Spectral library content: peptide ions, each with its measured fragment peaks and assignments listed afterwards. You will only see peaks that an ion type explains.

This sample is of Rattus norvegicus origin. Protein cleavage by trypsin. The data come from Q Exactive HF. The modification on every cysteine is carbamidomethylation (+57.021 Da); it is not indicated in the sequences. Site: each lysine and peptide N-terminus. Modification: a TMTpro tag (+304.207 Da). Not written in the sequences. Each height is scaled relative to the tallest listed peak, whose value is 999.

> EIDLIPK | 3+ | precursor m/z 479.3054
• 305.2145 — 161 cleaved tag,
• 434.2570 — 105 b1,
• 451.3200 — 394 y1,
• 547.3405 — 53 b2,
• 548.3730 — 896 y2,
• 662.3683 — 999 b3,
• 747.4575 — 88 a4,
• 775.4526 — 501 b4,
• 888.5363 — 33 b5
Reliability: 0.95

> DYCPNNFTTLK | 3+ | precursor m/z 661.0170
• 120.0808 — 229 imm F,
• 136.0758 — 190 imm Y,
• 184.1082 — 41 int(PN-CO),
• 212.1031 — 124 int(PN),
• 305.2146 — 83 cleaved tag,
• 326.1459 — 111 int(PNN),
• 420.2417 — 202 b1,
• 451.3202 — 632 y1,
• 555.3099 — 35 a2,
• 564.4043 — 328 y2,
• 583.3051 — 258 b2,
• 665.4523 — 282 y3,
• 715.3410 — 236 a3,
• 743.3359 — 999 b3,
• 766.5000 — 288 y4,
• 913.5703 — 46 y5,
• 954.4310 — 124 b5,
• 1051.4478 — 76 b6-NH3,
• 1068.4745 — 194 b6,
• 1215.5435 — 98 b7
Reliability: 0.99

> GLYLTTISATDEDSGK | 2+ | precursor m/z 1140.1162
• 305.2147 — 220 cleaved tag,
• 362.2360 — 294 b1,
• 447.3252 — 177 a2,
• 451.3201 — 242 y1,
• 475.3201 — 560 b2,
• 508.3414 — 248 y2,
• 595.3738 — 728 y3,
• 610.3882 — 194 a3,
• 638.3835 — 934 b3,
• 710.4001 — 230 y4,
• 723.4734 — 156 a4,
• 751.4677 — 816 b4,
• 839.4429 — 398 y5,
• 852.5150 — 554 b5,
• 935.5519 — 468 b6-H2O,
• 953.5630 — 485 b6,
• 954.4709 — 268 y6,
• 1048.6366 — 417 b7-H2O,
• 1055.5188 — 382 y7,
• 1066.6475 — 332 b7,
• 1126.5552 — 352 y8,
• 1153.6783 — 296 b8,
• 1206.7058 — 183 b9-H2O,
• 1213.5873 — 999 y9,
• 1326.6702 — 295 y10,
• 1427.7191 — 433 y11,
• 1440.7914 — 208 b11,
• 1528.7675 — 434 y12,
• 1641.8495 — 232 y13,
• 1684.8629 — 240 b13
Reliability: 0.99

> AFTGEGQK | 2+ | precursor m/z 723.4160
• 305.2144 — 99 cleaved tag,
• 348.2566 — 51 a1,
• 376.2515 — 183 b1,
• 451.3199 — 124 y1,
• 495.3253 — 35 a2,
• 523.3201 — 105 b2,
• 579.3786 — 27 y2,
• 624.3676 — 81 b3,
• 636.4000 — 170 y3,
• 681.3892 — 36 b4,
• 714.4104 — 25 prec-H2O++,
• 765.4418 — 37 y4,
• 782.4368 — 30 a5,
• 810.4314 — 147 b5,
• 822.4640 — 124 y5,
• 867.4529 — 48 b6,
• 923.5112 — 114 y6,
• 967.5172 — 30 a7,
• 995.5110 — 105 b7,
• 1070.5808 — 145 y7,
• 1445.8247 — 999 prec
Reliability: 0.99